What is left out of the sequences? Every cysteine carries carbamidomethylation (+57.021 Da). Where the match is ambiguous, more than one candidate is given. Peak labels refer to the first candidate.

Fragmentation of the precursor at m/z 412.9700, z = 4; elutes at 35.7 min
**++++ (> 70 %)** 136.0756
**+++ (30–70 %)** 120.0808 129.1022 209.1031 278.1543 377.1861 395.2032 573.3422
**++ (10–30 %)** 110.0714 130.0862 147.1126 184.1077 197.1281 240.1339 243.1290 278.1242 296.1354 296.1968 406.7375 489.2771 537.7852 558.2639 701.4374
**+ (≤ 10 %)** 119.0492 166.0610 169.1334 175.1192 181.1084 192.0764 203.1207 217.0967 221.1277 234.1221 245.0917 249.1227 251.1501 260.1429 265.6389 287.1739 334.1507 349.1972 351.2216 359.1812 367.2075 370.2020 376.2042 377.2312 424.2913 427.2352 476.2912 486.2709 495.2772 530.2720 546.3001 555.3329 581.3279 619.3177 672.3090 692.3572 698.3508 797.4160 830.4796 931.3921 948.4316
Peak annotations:
y1	147.1126
y2	278.1543
y4	476.2912
y5	573.3422
y5^2+	287.1739
y6	701.4374
y6^2+	351.2216
y7	830.4796
y8^2+	489.2771
y9^2+	546.3001
b2	209.1031
b3	296.1354
b4	395.2032
b5	558.2639
b6	672.3090
y1-18	129.1022
y1-17	130.0862
y2-18	260.1429
y7-18^2+	406.7375
y9-17^2+	537.7852
y10-17^2+	619.3177
b3-18	278.1242
b8-17	931.3921
a2	181.1084
a4	367.2075
a5	530.2720
internal-PV-28	169.1334
internal-PV	197.1281
internal-PVV	296.1968
internal-KPVV	424.2913
internal-PVVM	427.2352
immonium H	110.0714
immonium F	120.0808
immonium Y	136.0756
Possible sequences:
#1 AHSVYNFEKPVVMK [secure]
Precursor mass error: +4.0 ppm
Matched intensity: 75%
Backbone bonds with an ion: 11 of 13
Protein: Origin recognition complex subunit 4 (ORC4, O43929)
Taxon: Homo sapiens
Observed mass: 1647.851 Da
Stretches of unproven order: A1-H2

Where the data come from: Sample from Homo sapiens. The digest was prepared with trypsin. The peptide ions were fragmented by HCD.